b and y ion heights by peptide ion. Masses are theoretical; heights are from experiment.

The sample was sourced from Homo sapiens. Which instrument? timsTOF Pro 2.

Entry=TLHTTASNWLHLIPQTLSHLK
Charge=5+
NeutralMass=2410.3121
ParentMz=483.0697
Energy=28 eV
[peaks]
453.246 ... 72 "b4"
563.288 ... 74 "b10++"
597.372 ... 81 "y5"
625.330 ... 36 "b6"
688.359 ... 100 "b12++"
700.425 ... 9 "y12++"
826.405 ... 63 "b8"
923.531 ... 43 "y8"
//

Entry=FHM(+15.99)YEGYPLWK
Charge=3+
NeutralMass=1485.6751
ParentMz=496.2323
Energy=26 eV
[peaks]
272.168 ... 100 "y4++"
333.192 ... 76 "y2"
432.170 ... 69 "b3"
543.329 ... 37 "y4"
706.392 ... 71 "y5"
763.414 ... 81 "y6"
781.297 ... 56 "b6"
892.456 ... 56 "y7"
//

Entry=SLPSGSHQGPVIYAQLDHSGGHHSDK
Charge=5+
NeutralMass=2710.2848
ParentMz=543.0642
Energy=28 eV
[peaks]
312.148 ... 67 "y5++"
412.686 ... 42 "y8++"
481.215 ... 72 "y9++"
486.231 ... 54 "y4"
538.729 ... 69 "y10++"
595.271 ... 38 "y11++"
623.290 ... 55 "y5"
659.300 ... 32 "y12++"
680.311 ... 34 "y6"
694.819 ... 97 "y13++"
737.333 ... 30 "y7"
776.350 ... 100 "y14++"
824.365 ... 17 "y8"
832.892 ... 50 "y15++"
851.401 ... 49 "b9"
882.427 ... 40 "y16++"
930.953 ... 84 "y17++"
961.423 ... 37 "y9"
1076.450 ... 29 "y10"
//

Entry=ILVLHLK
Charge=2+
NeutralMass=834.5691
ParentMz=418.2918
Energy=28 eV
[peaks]
227.175 ... 22 "b2"
260.197 ... 41 "y2"
326.244 ... 26 "b3"
397.256 ... 42 "y3"
510.340 ... 54 "y4"
576.387 ... 45 "b5"
609.408 ... 71 "y5"
722.492 ... 100 "y6"
//

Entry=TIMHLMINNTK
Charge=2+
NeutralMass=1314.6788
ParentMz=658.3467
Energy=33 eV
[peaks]
215.139 ... 89 "b2"
346.180 ... 100 "b3"
362.203 ... 74 "y3"
476.246 ... 44 "y4"
483.238 ... 89 "b4"
589.330 ... 79 "y5"
596.323 ... 48 "b5"
720.371 ... 93 "y6"
727.363 ... 76 "b6"
833.455 ... 66 "y7"
840.447 ... 53 "b7"
954.490 ... 19 "b8"
970.514 ... 10 "y8"
1101.554 ... 38 "y9"
//

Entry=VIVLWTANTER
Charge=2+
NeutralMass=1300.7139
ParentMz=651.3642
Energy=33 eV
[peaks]
213.160 ... 58 "b2"
312.228 ... 68 "b3"
425.312 ... 57 "b4"
519.252 ... 57 "y4"
590.289 ... 100 "y5"
611.392 ... 41 "b5"
691.337 ... 63 "y6"
877.416 ... 85 "y7"
897.519 ... 66 "b8"
990.500 ... 50 "y8"
1089.569 ... 52 "y9"
1202.653 ... 6 "y10"
//

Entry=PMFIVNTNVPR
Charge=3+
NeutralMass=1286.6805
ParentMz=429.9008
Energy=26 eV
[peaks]
229.101 ... 74 "b2"
272.172 ... 98 "y2"
371.240 ... 64 "y3"
376.169 ... 100 "b3"
485.283 ... 58 "y4"
489.253 ... 70 "b4"
586.331 ... 83 "y5"
588.321 ... 48 "b5"
702.364 ... 70 "b6"
//

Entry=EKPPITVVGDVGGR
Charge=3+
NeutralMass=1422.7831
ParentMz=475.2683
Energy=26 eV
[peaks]
388.230 ... 100 "y4"
503.257 ... 87 "y5"
518.787 ... 40 "b10++"
560.279 ... 50 "y6"
565.334 ... 19 "b5"
583.830 ... 63 "y12++"
659.347 ... 70 "y7"
666.382 ... 5 "b6"
758.416 ... 20 "y8"
765.451 ... 4 "b7"
859.463 ... 10 "y9"
1036.567 ... 38 "b10"
//